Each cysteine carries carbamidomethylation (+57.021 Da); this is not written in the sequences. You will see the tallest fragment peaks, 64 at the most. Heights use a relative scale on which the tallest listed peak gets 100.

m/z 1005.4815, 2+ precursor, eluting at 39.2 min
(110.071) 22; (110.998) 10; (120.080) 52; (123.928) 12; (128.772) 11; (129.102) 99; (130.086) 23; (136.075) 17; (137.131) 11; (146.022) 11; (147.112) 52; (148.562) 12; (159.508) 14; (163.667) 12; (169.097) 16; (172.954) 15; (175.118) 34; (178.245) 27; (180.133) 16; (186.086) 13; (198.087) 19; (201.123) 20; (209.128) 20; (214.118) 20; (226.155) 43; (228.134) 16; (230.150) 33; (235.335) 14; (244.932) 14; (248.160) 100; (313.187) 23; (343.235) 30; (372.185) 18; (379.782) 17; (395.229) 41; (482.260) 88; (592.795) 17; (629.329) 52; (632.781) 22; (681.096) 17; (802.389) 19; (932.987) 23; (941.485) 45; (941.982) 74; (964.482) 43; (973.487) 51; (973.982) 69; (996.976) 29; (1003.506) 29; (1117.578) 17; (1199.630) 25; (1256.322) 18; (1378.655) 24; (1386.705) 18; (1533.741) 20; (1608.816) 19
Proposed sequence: KPSTM[Oxidation]ADM[Oxidation]LSSTVFSFTK (firm, 98%)
PTMs: oxidation on M5 and oxidation on M8; Elemental formula: C87H140N20O30S2; Monoisotopic mass: 2008.9486 Da; Matched intensity: 54%; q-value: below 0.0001; Measured neutral mass: 2008.948 Da; Residues whose order the peaks leave open: K1-P2, T4-A6, D7-L9, S10-V13
Assigned peaks: 248.160 is y(2), 129.102 is y(1)-H2O, 482.260 is y(4), 973.982 is parent-CH4SO++ iso1, 120.080 is F immonium, 147.112 is y(1), 629.329 is y(5), 973.487 is parent-CH4SO++, 226.155 is b(2), 395.229 is y(3), 230.150 is y(2)-H2O, 996.976 is parent-NH3++, 1003.506 is y(9), 1199.630 is y(11)-CH4SO, 1378.655 is y(12), 130.086 is y(1)-NH3, 313.187 is b(3), 632.781 is b(12)-H2O++, 209.128 is b(2)-NH3

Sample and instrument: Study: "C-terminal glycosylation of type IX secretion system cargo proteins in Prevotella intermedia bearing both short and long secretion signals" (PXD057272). Organism(s): Prevotella intermedia ATCC 25611 = DSM 20706. The sample: strain: ATCC 25611; medium: brain-heart infusion and tryptic soy broth with hemin, vitamin K and cysteine; time: 24 h growth. Protein digestion was performed with trypsin. Mass spectrometer: Orbitrap Fusion Lumos.